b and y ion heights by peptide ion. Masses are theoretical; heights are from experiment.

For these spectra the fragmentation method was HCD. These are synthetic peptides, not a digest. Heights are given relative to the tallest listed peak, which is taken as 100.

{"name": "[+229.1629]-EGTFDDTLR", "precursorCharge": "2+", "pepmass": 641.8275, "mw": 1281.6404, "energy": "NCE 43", "mz_values": [175.1190, 288.2030, 359.2128, 389.2507, 416.2343, 504.2776, 517.2819, 664.3503, 779.3773, 894.4042, 924.4421, 995.4519], "intensity_values": [100, 10, 22, 64, 9, 33, 24, 11, 23, 39, 14, 8], "assignment": ["y1", "y2", "b1", "y3", "b2", "y4", "b3", "b4", "b5", "b6", "y8", "b7"]}

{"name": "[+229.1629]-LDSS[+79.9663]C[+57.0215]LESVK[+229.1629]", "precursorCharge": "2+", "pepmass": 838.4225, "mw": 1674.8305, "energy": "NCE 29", "mz_values": [343.2543, 376.2757, 458.2812, 475.3441, 545.3132, 562.3762, 691.4188, 804.5028, 964.5335, 1114.4689], "intensity_values": [82, 100, 71, 16, 13, 34, 28, 7, 16, 6], "assignment": ["b1", "y1", "b2", "y2", "b3", "y3", "y4", "y5", "y6", "b7"]}

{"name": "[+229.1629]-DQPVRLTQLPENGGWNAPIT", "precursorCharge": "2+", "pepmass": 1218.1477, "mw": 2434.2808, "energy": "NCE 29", "mz_values": [233.1496, 330.2024, 345.1971, 401.2395, 473.2557, 669.3769, 753.9275, 810.9490, 825.4780, 839.4597, 867.9705, 961.0101, 1018.0316, 1053.5502, 1102.0765, 1155.5430, 1158.6185, 1167.6683, 1280.7524, 1506.8478], "intensity_values": [3, 27, 24, 7, 8, 2, 6, 3, 3, 5, 12, 13, 88, 100, 13, 12, 35, 9, 28, 5], "assignment": ["y2", "y3", "b1", "y4", "b2", "b4", "b11(2+)", "b12(2+)", "b5", "b13(2+)", "b14(2+)", "b15(2+)", "b16(2+)", "b17(2+)", "b18(2+)", "y11", "b19(2+)", "b8", "b9", "b11"]}

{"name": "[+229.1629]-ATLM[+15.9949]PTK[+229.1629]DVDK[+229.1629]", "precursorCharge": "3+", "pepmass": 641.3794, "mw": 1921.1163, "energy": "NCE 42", "mz_values": [301.2073, 376.2757, 402.2550, 491.3027, 515.3391, 531.8316, 582.3555, 590.3711, 609.3701, 630.8818, 662.3745, 705.3980, 773.9312, 1260.7563, 1546.8551], "intensity_values": [47, 100, 56, 20, 45, 17, 3, 35, 11, 31, 3, 18, 2, 5, 7], "assignment": ["b1", "y1", "b2", "y2", "b3", "y5(2+)", "y6(2+)", "y3", "b7(2+)", "y7(2+)", "b4", "y4", "b10(2+)", "y7", "b10"]}

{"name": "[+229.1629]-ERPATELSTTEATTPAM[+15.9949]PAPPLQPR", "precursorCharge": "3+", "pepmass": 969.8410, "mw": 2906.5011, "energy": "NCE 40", "mz_values": [175.1190, 272.1717, 305.6872, 354.2136, 359.2128, 400.2303, 457.2507, 511.7762, 513.7927, 515.3139, 557.3087, 607.8326, 610.3671, 658.3564, 707.4199, 722.8777, 758.3962, 778.4570, 808.9201, 875.5098, 913.4941, 1026.5781, 1093.5823, 1113.6101, 1190.6350, 1214.6578, 1315.7056, 1444.7480], "intensity_values": [10, 15, 2, 16, 4, 6, 12, 2, 9, 5, 14, 14, 18, 21, 68, 48, 34, 10, 10, 100, 13, 7, 4, 5, 8, 5, 5, 9], "assignment": ["y1", "y2", "y5(2+)", "y6(2+)", "b1", "y3", "b6(2+)", "y9(2+)", "b7(2+)", "b2", "b8(2+)", "b9(2+)", "y5", "b10(2+)", "y6", "b11(2+)", "b12(2+)", "y7", "b13(2+)", "y8", "b6", "b7", "y10", "b8", "y11", "b9", "b10", "b11"]}

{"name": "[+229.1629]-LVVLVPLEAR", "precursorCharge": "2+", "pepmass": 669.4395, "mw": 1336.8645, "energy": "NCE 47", "mz_values": [175.1190, 246.1561, 343.2543, 375.1987, 442.3227, 488.2827, 541.3911, 585.3355, 654.4752, 684.4039, 753.5436, 797.4880, 896.5564, 995.6248], "intensity_values": [70, 100, 94, 5, 76, 2, 84, 27, 59, 7, 17, 7, 8, 9], "assignment": ["y1", "y2", "b1", "y3", "b2", "y4", "b3", "y5", "b4", "y6", "b5", "y7", "y8", "y9"]}

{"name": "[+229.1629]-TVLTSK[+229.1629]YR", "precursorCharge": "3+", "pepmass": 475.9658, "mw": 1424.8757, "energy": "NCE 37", "mz_values": [175.1190, 331.2179, 391.7397, 430.2863, 543.3704, 544.8576, 548.3398, 626.3893, 644.4180, 782.4722, 883.5199, 996.6039], "intensity_values": [100, 34, 8, 100, 53, 59, 29, 53, 10, 12, 28, 25], "assignment": ["y1", "b1", "y4(2+)", "b2", "b3", "b6(2+)", "y7(2+)", "b7(2+)", "b4", "y4", "y5", "y6"]}

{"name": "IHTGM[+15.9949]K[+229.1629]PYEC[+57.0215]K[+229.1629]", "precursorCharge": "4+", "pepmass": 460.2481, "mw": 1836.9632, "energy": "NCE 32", "mz_values": [251.1503, 268.6568, 278.6310, 305.1758, 337.5267, 352.1979, 376.2757, 409.2194, 414.7098, 457.2600, 463.2362, 505.7864, 536.3064, 587.3181, 641.8651, 651.8394, 665.3490, 828.4123, 925.4651], "intensity_values": [26, 10, 6, 6, 4, 8, 42, 6, 2, 100, 10, 6, 68, 14, 2, 6, 28, 9, 4], "assignment": ["b2", "y2(2+)", "b5(2+)", "b6(3+)", "b7(3+)", "b3", "y1", "b4", "y4(2+)", "b6(2+)", "y5(2+)", "b7(2+)", "y2", "b8(2+)", "y6(2+)", "b9(2+)", "y3", "y4", "y5"]}

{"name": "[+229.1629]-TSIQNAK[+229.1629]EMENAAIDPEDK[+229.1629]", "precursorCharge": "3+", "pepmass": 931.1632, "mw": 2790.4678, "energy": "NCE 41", "mz_values": [331.2179, 376.2757, 418.2499, 491.3027, 531.3340, 601.3689, 620.3453, 659.3926, 665.8902, 717.3980, 731.4104, 773.4355, 795.9317, 832.4250, 844.4726, 852.9532, 888.4717, 980.5323], "intensity_values": [18, 71, 23, 19, 12, 10, 7, 14, 15, 100, 7, 13, 10, 11, 8, 27, 16, 4], "assignment": ["b1", "y1", "b2", "y2", "b3", "b7(2+)", "y3", "b4", "b8(2+)", "y4", "b9(2+)", "b5", "b10(2+)", "y5", "b6", "b11(2+)", "b12(2+)", "b14(2+)"]}

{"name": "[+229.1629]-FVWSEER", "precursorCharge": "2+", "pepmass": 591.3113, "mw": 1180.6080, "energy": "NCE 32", "mz_values": [175.1190, 304.1616, 377.2386, 433.2041, 476.3070, 520.2361, 662.3864, 706.3155, 749.4184, 805.3839, 878.4610, 1007.5035], "intensity_values": [64, 100, 31, 1, 35, 7, 24, 22, 27, 28, 74, 38], "assignment": ["y1", "y2", "b1", "y3", "b2", "y4", "b3", "y5", "b4", "y6", "b5", "b6"]}

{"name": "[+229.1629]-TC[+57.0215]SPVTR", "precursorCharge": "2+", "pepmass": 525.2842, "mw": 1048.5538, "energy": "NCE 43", "mz_values": [175.1190, 276.1666, 331.2179, 472.2878, 491.2485, 559.3198, 578.2806, 719.3505, 774.4017, 875.4494], "intensity_values": [93, 13, 27, 28, 36, 17, 100, 25, 29, 21], "assignment": ["y1", "y2", "b1", "y4", "b2", "y5", "b3", "y6", "b5", "b6"]}

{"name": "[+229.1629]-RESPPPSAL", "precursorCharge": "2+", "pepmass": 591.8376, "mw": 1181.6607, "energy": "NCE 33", "mz_values": [132.1019, 203.1390, 350.2030, 386.2713, 387.2238, 398.7294, 447.2558, 484.2766, 490.7718, 515.3139, 526.2903, 581.3293, 602.3459, 668.3614, 699.3987, 796.4515, 980.5363, 1051.5734], "intensity_values": [8, 17, 9, 6, 8, 100, 32, 31, 88, 10, 97, 44, 34, 6, 3, 3, 10, 5], "assignment": ["y1", "y2", "b4(2+)", "b1", "y4", "b5(2+)", "b6(2+)", "y5", "b7(2+)", "b2", "b8(2+)", "y6", "b3", "y7", "b4", "b5", "b7", "b8"]}